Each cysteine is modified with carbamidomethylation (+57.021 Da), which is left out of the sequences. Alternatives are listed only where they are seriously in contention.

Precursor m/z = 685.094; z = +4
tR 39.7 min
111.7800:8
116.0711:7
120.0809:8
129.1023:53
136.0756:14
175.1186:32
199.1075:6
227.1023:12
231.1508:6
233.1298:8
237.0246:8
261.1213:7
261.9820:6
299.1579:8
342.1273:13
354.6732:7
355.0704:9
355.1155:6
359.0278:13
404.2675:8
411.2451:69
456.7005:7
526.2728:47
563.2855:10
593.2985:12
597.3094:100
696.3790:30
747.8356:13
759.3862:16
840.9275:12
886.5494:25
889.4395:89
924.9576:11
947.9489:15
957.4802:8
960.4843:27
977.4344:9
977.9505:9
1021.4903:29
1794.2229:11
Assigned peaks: 175.12 y1 +R; 411.25 y3 +VH; 526.27 y4 +D; 597.31 y5 +A; 299.16 y5^2+; 696.38 y6 +V; 759.39 y14^2+; 593.30 y16^3+ +PY; 924.96 y17^2+ +A; 129.10 b2^2+ +KK; 404.27 b3 +F; 889.44 b8; 960.48 b9 +A; 1021.49 b19^2+; 199.11 int. PE-CO; 227.10 int. PE; 233.13 int. PY-CO; 261.12 int. PY; 342.13 int. PED; 120.08 F immonium; 136.08 Y immonium
Proposed peptide: KKFPEDGSAPYGARYVGSMVADVHR
Conf.: fairly confident
Other possibilities: nothing close
Theoretical neutral mass: 2736.3442 Da
From protein: Fructose-1,6-bisphosphatase isozyme 2 (FBP2, O00757)
Position in protein: 231-255
Order not shown by the fragments: P4-S8, P10-Y11, G12-M19, V23-H24

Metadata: The sample comes from Homo sapiens. Digestion enzyme: trypsin. The experiment used HCD for fragmentation.